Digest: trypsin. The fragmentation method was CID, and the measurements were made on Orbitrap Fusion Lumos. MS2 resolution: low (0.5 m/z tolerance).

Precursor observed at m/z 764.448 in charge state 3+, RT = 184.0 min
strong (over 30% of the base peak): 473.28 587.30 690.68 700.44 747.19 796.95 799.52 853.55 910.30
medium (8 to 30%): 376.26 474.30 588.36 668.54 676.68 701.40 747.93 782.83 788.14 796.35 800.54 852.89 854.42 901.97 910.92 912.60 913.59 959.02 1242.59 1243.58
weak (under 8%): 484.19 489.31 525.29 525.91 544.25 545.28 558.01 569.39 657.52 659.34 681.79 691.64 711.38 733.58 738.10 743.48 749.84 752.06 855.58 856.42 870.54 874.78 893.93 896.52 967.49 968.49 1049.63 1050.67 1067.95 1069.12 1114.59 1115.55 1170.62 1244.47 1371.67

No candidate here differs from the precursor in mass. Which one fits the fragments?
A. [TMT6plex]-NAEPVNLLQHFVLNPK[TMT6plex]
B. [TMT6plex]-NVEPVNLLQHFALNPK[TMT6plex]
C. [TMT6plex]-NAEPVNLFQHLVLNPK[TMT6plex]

[TMT6plex]-NAEPVNLFQHLVLNPK[TMT6plex], listed as C.

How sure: 0.99
Annotated peaks: y1+ = 376.26, y2+ = 473.28, y2+ iso1 = 474.30, y7++ = 525.29, b3+ = 544.25, b8++ = 558.01, y3-H2O+ = 569.39, y3+ = 587.30, y3+ iso1 = 588.36, b10++ = 690.68, y4+ = 700.44, y4+ iso1 = 701.40, b11++ = 747.19, b12++ = 796.35, y5+ = 799.52, y5+ iso1 = 800.54, b13++ = 852.89, b14++ = 910.30, y6+ = 912.60, y6+ iso1 = 913.59, b15++ = 959.02, b7+ = 967.49, b7+ iso1 = 968.49, y7+ = 1049.63, b8+ = 1114.59, b9+ = 1242.59, b9+ iso1 = 1243.58